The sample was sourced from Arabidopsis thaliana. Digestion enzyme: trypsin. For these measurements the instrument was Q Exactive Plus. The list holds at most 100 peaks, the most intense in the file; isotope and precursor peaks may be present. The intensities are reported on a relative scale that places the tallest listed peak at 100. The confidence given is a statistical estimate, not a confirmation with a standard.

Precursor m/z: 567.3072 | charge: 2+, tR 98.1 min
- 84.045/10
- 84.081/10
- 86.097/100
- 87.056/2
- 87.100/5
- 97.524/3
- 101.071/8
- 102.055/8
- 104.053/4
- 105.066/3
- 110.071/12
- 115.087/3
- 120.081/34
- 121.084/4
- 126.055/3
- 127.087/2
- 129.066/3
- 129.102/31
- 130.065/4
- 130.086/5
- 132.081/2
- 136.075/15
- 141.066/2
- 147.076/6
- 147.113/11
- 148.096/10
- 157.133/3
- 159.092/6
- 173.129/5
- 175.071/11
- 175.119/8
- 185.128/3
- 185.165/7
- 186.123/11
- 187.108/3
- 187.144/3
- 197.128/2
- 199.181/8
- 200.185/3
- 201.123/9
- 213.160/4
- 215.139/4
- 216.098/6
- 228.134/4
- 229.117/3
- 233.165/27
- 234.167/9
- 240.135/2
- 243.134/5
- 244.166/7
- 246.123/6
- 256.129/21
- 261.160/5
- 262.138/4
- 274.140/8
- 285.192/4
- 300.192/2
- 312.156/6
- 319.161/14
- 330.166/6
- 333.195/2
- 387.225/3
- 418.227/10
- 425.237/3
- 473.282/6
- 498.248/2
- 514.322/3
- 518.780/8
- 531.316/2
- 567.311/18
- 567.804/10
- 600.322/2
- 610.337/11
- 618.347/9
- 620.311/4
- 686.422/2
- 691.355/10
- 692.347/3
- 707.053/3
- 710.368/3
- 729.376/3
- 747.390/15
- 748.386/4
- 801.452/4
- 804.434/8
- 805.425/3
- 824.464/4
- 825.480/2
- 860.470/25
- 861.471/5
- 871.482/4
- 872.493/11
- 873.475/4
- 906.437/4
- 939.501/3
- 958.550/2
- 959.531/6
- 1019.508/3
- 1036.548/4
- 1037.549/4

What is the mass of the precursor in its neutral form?
Neutral mass = 2 × (m/z − 1.00728) = 1132.600 Da.

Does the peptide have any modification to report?
Modifications to report: none.

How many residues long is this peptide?
11 residues.

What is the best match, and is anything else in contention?
SSVLESIVGKD
Match probability: 0.99
Alternative assignments: n/a

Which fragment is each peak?
84.045 imm E-18
84.081 imm K-17
86.097 imm L/I
87.100 imm L/I 13C
102.055 imm E
147.076 a2
175.071 b2
256.129 b3-18
262.138 y2
274.140 b3
285.192 int VGK
300.192 int SVL
312.156 int LES-18
319.161 y3
330.166 int LES
387.225 b4
418.227 y4
498.248 b5-18
531.316 y5
600.322 y6-18
618.347 y6
729.376 y7-18
747.390 y7
860.470 y8
861.471 y8 13C
959.531 y9

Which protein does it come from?
Phragmoplastin DRP1A (DRP1A, P42697), residues 48 to 58 (not unique: other genes encoding it, 1).